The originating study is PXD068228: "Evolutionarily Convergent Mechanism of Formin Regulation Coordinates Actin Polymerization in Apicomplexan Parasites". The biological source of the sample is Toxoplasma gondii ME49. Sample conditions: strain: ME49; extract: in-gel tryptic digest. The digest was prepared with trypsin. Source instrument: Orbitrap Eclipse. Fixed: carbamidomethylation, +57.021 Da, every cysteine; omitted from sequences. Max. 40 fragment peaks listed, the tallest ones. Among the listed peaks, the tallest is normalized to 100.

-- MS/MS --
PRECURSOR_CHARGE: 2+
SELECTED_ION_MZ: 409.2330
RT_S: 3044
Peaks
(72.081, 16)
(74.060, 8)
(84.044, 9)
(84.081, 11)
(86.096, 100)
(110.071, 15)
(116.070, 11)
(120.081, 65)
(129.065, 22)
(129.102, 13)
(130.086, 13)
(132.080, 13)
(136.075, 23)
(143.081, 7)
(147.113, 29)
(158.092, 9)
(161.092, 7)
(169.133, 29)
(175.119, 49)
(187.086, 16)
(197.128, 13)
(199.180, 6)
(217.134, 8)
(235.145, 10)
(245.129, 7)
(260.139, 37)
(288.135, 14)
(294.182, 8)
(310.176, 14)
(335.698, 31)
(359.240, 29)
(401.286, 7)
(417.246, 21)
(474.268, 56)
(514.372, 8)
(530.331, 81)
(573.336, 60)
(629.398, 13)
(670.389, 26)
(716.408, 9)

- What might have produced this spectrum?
  FPVDLAR
P(correct): 0.99

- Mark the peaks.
  72.08	imm. V
86.10	imm. L/I
120.08	imm. F
158.09	y1-NH3
169.13	internal PV-CO
175.12	y1
197.13	internal PV
217.13	a2
245.13	b2
335.70	y6^2
359.24	y3
474.27	y4
573.34	y5
670.39	y6

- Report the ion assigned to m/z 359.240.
  The ion y3 accounts for m/z 359.240: the last 3 residues (LAR), charge 1+.

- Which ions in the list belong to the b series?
  b2.